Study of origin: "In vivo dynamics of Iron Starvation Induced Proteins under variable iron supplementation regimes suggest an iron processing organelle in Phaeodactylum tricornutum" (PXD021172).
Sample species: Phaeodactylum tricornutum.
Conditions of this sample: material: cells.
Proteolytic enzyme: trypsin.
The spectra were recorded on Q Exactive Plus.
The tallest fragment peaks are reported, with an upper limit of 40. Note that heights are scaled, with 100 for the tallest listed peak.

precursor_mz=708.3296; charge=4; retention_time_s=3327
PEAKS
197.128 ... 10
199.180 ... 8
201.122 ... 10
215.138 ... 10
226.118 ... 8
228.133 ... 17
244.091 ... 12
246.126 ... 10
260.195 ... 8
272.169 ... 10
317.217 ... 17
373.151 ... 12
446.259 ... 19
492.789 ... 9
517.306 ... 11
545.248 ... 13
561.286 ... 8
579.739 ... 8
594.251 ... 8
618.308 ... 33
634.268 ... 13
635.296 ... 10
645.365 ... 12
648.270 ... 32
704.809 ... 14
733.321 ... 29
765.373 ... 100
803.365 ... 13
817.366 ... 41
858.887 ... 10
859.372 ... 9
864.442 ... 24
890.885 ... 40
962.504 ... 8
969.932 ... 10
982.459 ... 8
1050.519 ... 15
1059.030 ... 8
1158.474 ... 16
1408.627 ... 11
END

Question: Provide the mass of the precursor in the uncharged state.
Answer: It comes to 2829.289 Da, via (m/z − 1.00728) × 4.

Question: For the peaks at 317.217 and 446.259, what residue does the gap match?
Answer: The two peaks differ by 129.042; this matches glutamate (E), residue mass 129.043.

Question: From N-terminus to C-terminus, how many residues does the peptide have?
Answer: 24 residues in total.

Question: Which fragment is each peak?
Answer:
- 260.195: y2
- 317.217: y3
- 446.259: y4
- 561.286: y5
- 618.308: y6
- 765.373: y7
- 864.442: y8
- 1050.519: y9
- 244.091: b2
- 1158.474: b9
- 579.739: b9++
- 648.270: b10++
- 1408.627: b11
- 704.809: b11++
- 733.321: b12++
- 817.366: b14++
- 545.248: b14+++
- 890.885: b15++
- 226.118: internal-GPA
- 373.151: internal-GPAM[+15.9949]

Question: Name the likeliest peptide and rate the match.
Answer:
- DQYHLRDDDHIGPAM[+15.9949]WVFGDEGLK: secure

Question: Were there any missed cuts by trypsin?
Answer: 1 left uncut: after R6.

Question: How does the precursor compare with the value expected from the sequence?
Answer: A theoretical m/z of 708.3277 puts the error at +2.7 ppm.

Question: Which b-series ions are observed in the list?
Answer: b2, b9, b10, b11, b12, b14 and b15.

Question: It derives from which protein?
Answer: Iron starvation induced protein (ISIP1, B7GA90), residues 24 to 47.